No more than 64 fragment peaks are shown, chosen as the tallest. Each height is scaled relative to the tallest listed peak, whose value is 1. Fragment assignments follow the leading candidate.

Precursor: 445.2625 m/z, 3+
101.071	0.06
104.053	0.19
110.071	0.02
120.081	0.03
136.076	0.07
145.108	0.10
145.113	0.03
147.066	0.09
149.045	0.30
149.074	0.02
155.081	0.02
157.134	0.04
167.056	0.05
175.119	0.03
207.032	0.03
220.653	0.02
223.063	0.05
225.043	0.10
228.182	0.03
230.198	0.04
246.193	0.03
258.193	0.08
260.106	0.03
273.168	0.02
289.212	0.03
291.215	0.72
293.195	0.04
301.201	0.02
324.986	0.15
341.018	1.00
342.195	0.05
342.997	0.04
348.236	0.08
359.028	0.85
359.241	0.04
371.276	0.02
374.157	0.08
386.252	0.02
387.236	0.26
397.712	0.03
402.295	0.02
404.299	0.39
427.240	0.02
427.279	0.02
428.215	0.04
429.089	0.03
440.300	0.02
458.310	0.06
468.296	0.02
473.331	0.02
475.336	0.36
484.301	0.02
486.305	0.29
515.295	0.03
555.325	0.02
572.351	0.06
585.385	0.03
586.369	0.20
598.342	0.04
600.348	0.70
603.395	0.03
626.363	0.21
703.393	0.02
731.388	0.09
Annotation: y1 +K(+144.10) (291.215); y2 +L (404.299); y3 +A (475.336); y4 +Q (603.395); b1 +(+144.10)-L (258.193); b2 +E (387.236); b3 +V (486.305); b4 +N (600.348); b5 +M (731.388); y4-H2O (585.385); y4-NH3 (586.369); b3-H2O (468.296); a1 (230.198); a2 (359.241); a3 (458.310); a4 (572.351); a5 (703.393); internal MQ (260.106); imm(Q) (101.071); imm(M) (104.053); cleaved tag (145.108)
Rank 1: (+144.10)-LEVNMQALK(+144.10)
Match confidence: high, 99%
Modified residues: an iTRAQ 4-plex tag on the N-terminus and an iTRAQ 4-plex tag on K9
Molecular formula: C53[13C]6H104N14[15N]2O16S
Theoretical neutral mass: 1332.7679 Da
Backbone bonds with an ion: 8 of 8
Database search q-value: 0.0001
Organism: Mus musculus
Neutral mass: 1332.766 Da
Order taken from the database: none

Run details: The sample material stems from Mus musculus. Peptides were produced with trypsin as the protease. These spectra were measured on Q Exactive.